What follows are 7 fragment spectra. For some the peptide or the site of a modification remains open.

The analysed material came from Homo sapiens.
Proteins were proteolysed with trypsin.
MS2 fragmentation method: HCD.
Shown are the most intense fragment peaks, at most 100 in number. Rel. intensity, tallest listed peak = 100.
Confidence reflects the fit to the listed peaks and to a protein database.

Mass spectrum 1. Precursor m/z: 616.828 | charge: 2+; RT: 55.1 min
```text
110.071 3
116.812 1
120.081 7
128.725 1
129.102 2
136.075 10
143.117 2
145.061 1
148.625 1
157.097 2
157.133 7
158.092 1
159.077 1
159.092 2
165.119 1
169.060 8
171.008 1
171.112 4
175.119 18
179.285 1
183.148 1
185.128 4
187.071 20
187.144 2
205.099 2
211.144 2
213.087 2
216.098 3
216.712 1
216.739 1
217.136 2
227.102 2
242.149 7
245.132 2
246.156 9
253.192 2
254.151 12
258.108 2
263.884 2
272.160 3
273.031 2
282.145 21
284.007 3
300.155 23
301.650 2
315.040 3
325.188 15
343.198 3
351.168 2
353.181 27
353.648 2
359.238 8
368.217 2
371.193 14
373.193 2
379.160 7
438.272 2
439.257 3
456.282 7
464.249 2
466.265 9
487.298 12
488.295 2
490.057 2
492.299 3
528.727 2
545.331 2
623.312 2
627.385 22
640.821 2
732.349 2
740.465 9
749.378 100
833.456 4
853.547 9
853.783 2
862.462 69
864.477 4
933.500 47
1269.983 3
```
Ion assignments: y_1 +R (175.119), y_2 +A (246.156), y_3 +L (359.238), y_4 +Q (487.298), y_6 +MM (749.378), y_7 +L (862.462), y_8 +A (933.500), b_2 +EG (187.071), b_3 +L (300.155), b_4 +A (371.193), y_1-NH3 (158.092), y_6-NH3 (732.349), b_2-H2O (169.060), b_3-H2O (282.145), b_4-H2O (353.181), b_5-H2O (466.265), a_2 (159.077), a_3 (272.160), a_4 (343.198), internal-GL-CO (143.117), internal-LA-CO (157.133), internal-GL (171.112), internal-LA (185.128), internal-LM-CO (217.136), internal-QL (242.149), internal-LM (245.132)
Leading candidate: EGLALMMQLAR, probability 99%
Mods: none
Molecular formula: C52H93N15O15S2
Intensity explained: 69%
Backbone bonds with an ion: 8 of 10
Stretches of unproven order: E1-G2

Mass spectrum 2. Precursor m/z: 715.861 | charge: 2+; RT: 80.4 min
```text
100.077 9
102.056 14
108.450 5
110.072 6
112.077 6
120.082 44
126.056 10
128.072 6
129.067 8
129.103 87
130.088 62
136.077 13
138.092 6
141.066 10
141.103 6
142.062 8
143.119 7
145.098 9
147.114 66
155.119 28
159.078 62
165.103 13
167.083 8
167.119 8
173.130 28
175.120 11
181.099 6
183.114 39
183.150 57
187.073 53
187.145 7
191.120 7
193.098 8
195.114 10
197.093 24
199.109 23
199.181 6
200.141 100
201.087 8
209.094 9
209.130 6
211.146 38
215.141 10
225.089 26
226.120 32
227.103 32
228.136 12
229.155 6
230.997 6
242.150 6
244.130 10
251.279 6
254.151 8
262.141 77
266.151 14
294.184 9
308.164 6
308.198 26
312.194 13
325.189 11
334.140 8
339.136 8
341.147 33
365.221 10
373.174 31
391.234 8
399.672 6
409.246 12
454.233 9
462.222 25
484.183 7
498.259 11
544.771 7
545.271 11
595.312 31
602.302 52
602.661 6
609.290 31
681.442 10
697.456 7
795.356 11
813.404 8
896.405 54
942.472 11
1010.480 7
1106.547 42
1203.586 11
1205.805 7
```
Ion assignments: y_1 +K (147.114), y_1-H2O (129.103), y_1-NH3 (130.088), immonium E (102.056), immonium H (110.072)
Leading candidate: [+42.0106]-ANPPITHLGDEPK, probability 45%; alternatively PEDHTSVVRFDK picked at isotope +1, probability 5%
Another sequence also explains some of the peaks.

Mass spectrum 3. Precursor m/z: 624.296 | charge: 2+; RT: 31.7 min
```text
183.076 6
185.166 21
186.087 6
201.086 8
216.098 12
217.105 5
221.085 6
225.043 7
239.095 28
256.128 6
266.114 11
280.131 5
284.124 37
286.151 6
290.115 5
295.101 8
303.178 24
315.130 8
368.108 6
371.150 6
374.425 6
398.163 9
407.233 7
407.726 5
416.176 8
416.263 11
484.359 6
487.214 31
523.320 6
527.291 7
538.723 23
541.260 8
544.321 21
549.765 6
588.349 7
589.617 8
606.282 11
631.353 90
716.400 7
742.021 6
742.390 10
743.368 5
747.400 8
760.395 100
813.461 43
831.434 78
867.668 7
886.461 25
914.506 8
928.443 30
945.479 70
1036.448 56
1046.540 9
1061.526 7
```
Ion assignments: y_2 +QR (303.178), y_3 +L (416.263), y_4 +Q (544.321), y_5 +S (631.353), y_6 +E (760.395), y_7 +A (831.434), y_8 +N (945.479), y_2-NH3 (286.151), y_4-NH3 (527.291), y_6-H2O (742.390), y_6-NH3 (743.368), y_8-NH3 (928.443), internal-AE-H2O (183.076), internal-NA (186.087), internal-AE (201.086), internal-TN (216.098), internal-NAE (315.130), internal-TNAE (416.176)
Leading candidate: [+43.0058]-ASTNAESQLQR, probability 90%
Mods: carbamylation on the N-terminus
Molecular formula: C48H82N18O21
Intensity explained: 52%
Backbone bonds with an ion: 7 of 10
Stretches of unproven order: A1-T3, Q10-R11

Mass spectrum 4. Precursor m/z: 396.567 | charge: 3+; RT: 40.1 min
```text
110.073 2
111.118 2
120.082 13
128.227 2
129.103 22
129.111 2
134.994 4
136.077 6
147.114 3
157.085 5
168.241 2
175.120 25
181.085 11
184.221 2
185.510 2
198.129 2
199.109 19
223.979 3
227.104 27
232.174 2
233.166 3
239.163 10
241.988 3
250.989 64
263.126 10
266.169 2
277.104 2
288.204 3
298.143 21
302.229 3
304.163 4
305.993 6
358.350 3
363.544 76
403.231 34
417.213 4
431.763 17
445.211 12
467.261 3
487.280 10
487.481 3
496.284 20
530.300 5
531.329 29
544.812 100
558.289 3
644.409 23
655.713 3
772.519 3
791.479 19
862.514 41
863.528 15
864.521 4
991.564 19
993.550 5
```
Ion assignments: y_1 +R (175.120), y_2 +E (304.163), y_3 +V (403.231), y_4 +K (531.329), y_4 2+ (266.169), y_5 +L (644.409), y_6 +F (791.479), y_7 +A (862.514), y_7 2+ (431.763), y_8 +E (991.564), y_8 2+ (496.284), y_9 2+ +P (544.812), y_9 3+ (363.544), y_8-H2O 2+ (487.280), internal-PE-CO (199.109), internal-PE (227.104), internal-PEA (298.143), internal-PEAF (445.211), immonium F (120.082)
Leading candidate: VPEAFLKVER, probability 99%
Mods: none
Molecular formula: C55H90N14O15
Intensity explained: 69%
Backbone bonds with an ion: 9 of 9
Stretches of unproven order: none

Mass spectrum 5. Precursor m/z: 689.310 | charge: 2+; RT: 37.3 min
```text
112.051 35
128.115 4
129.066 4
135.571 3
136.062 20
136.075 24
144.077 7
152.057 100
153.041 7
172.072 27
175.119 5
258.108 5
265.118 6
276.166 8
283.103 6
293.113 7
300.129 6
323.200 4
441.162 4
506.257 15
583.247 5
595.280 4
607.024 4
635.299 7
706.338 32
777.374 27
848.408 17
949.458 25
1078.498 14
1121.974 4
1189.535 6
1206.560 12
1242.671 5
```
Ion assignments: y_1 +R (175.119), y_2 +T (276.166), y_4 +TE (506.257), y_5 +E (635.299), y_6 +A (706.338), y_7 +A (777.374), y_8 +A (848.408), y_9 +T (949.458), y_10 +E (1078.498), y_11 +Q (1206.560), b_1 +[+43.0058]-Q (172.072), b_2 +Q (300.129), y_11-NH3 (1189.535), b_2-NH3 (283.103), b_5-H2O (583.247), a_1 (144.077), internal-QE (258.108)
Leading candidate: [+43.0058]-QQETAAAETETR, probability 90%
Mods: carbamylation on the N-terminus
Molecular formula: C53H88N18O25
Intensity explained: 49%
Backbone bonds with an ion: 10 of 11
Stretches of unproven order: T9-E10

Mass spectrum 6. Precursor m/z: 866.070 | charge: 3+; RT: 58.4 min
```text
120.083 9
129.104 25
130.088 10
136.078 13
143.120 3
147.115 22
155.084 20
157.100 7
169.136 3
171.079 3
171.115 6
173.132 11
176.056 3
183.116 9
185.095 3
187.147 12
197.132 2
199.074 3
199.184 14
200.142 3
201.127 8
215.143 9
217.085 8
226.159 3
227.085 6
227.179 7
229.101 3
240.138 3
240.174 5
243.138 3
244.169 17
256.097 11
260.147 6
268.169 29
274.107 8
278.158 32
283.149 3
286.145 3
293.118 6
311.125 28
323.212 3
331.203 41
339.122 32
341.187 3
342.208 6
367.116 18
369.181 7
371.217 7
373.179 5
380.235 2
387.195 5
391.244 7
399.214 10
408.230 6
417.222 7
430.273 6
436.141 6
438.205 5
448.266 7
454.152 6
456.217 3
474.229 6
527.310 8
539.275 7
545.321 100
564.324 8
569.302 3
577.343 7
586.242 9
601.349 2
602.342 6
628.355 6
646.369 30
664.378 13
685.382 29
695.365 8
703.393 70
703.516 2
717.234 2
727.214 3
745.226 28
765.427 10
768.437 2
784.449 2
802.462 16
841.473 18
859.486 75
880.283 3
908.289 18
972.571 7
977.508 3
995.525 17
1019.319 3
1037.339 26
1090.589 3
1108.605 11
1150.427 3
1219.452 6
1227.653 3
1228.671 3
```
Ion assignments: y_1 +K (147.115), y_2 +M (278.158), y_3 +I (391.244), y_4 +G (448.266), y_5 +P (545.321), y_6 +T (646.369), y_7 +G (703.393), y_8 +V (802.462), y_9 +G (859.486), y_10 +I (972.571), b_5 (586.242), y_1-H2O (129.104), y_1-NH3 (130.088), y_2-H2O (260.147), y_6-H2O (628.355), y_7-H2O (685.382), y_8-H2O (784.449), y_9-H2O (841.473), y_13-H2O (1227.653), a_2 (283.149), internal-LG-CO (143.120), internal-PG (155.084), internal-GV (157.100), internal-LG (171.115), internal-IS-CO (173.132), internal-IS-H2O (183.116), internal-TI-CO (187.147), internal-TI-H2O (197.132), internal-DT-H2O (199.074), internal-IS (201.127), internal-TI (215.143), internal-DT (217.085), internal-EI (243.138), internal-GDT-H2O (256.097), internal-PGI (268.169), internal-GDT (274.107), internal-LGD (286.145), internal-YE (293.118), internal-SLGD (373.179), internal-LGDT (387.195), internal-PGIM (399.214), internal-SMGC[+57.0215] (436.141), immonium F (120.083), immonium Y (136.078)
Leading candidate: FYSMGC[+57.0215]YEISLGDTIGVGTPGIMK, probability 90%
Mods: carbamidomethylation on C6
Molecular formula: C115H178N26O36S3
Intensity explained: 59%
Backbone bonds with an ion: 11 of 23
Stretches of unproven order: F1-G5, C6-T14

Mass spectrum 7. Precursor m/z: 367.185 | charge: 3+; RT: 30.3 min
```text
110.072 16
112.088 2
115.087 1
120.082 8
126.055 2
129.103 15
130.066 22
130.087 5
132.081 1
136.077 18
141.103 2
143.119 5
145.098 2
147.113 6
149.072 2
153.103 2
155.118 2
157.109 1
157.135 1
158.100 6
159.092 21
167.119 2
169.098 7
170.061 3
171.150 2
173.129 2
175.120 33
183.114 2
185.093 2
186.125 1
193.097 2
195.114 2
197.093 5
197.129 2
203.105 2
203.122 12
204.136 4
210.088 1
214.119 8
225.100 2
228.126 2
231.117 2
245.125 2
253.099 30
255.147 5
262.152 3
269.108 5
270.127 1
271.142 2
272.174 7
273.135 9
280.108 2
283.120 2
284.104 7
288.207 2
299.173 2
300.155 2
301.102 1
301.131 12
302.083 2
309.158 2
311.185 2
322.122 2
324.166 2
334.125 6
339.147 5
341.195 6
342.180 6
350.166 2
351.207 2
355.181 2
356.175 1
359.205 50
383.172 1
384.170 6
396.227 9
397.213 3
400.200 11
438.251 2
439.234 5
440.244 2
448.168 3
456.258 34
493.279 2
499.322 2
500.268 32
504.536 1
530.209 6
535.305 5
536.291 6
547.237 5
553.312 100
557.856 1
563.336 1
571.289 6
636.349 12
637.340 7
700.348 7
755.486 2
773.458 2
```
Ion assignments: y_1 +R (175.120), y_2 +S (262.152), y_3 +P (359.205), y_4 +P (456.258), y_5 +P (553.312), y_6 +M[+15.9949] (700.348), b_2 +VN (214.119), b_3 +W (400.200), b_4 +M[+15.9949] (547.237), y_1-H2O (157.109), y_2-NH3 (245.125), y_3-H2O (341.195), y_3-NH3 (342.180), y_4-H2O (438.251), y_4-NH3 (439.234), y_5-H2O (535.305), y_5-NH3 (536.291), y_6-CH4SO (636.349), b_2-NH3 (197.093), b_3-NH3 (383.172), b_4-NH3 (530.209), a_2 (186.125), internal-PP-CO (167.119), internal-PS (185.093), internal-PP (195.114), internal-NW-CO (273.135), internal-NW (301.131), internal-WM[+15.9949] (334.125), internal-NWM[+15.9949] (448.168), immonium R-NH3 (112.088), immonium W (159.092)
Leading candidate: VNWM[+15.9949]PPPSR, probability 99%
Mods: oxidation on M4
Molecular formula: C49H74N14O13S
Intensity explained: 53%
Backbone bonds with an ion: 7 of 8
Stretches of unproven order: V1-N2